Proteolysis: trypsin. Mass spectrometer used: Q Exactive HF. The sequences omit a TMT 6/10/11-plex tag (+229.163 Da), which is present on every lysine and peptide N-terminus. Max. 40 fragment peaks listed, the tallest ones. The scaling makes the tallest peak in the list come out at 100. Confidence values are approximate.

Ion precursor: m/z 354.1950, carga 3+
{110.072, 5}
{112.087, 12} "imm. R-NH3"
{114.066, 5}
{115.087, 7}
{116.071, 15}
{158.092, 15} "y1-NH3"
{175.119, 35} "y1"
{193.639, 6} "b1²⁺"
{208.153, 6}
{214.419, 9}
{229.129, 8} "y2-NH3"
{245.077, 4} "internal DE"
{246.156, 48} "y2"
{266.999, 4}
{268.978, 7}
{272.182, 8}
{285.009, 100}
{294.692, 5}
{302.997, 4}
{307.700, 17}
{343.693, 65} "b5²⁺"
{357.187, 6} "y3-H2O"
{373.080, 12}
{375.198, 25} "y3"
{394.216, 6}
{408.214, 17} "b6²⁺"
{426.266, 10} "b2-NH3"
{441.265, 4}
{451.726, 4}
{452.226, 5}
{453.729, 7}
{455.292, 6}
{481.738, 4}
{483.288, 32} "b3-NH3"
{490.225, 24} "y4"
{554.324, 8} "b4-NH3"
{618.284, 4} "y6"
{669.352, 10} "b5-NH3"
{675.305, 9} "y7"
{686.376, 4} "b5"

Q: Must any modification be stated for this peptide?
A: None to report.

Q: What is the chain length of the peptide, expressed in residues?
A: Number of residues: 8.

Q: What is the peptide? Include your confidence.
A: RGGADEAR
How sure: almost certain

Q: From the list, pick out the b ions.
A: b1, b5 and b6.